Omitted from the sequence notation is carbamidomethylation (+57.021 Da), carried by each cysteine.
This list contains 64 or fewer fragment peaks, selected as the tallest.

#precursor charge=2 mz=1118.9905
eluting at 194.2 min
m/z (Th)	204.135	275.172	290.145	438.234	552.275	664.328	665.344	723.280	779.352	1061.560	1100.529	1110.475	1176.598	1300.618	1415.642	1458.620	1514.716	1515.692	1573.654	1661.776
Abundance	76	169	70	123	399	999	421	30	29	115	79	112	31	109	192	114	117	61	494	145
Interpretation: N[Deamidated]GATCAFVDAEHALDPEYAGK
P(correct): 0.90
Alternatives: none close
Molecular formula: C96H141N25O35S; Calculated monoisotopic mass: 2235.9743 Da; Share of listed intensity explained: 72%; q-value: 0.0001; Protein: Protein RecA (recA, Q88ME4); Organism: Pseudomonas putida; Neutral mass: 2235.966 Da; Residues whose order the peaks leave open: N1-A6, A10-E11, H12-L14, P16-E17, G20-K21
Matched peaks: 204.135 (y2), 275.172 (y3), 438.234 (y4), 664.328 (y6), 723.280 (b7), 779.352 (y7), 1100.529 (y10), 1110.475 (prec-NH3²⁺), 1300.618 (y12), 1415.642 (y13), 1458.620 (b14), 1514.716 (y14), 1573.654 (b15), 1661.776 (y15)

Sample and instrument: Sample source (organism): Pseudomonas putida KT2440. The sample: strain: PaW85 (KT2440 isogenic); material: whole cells; genotype: wild type; medium: M9 glucose + casamino acids; time: mid-log phase. Enzymatic digestion was performed using trypsin. The instrument was LTQ Orbitrap XL.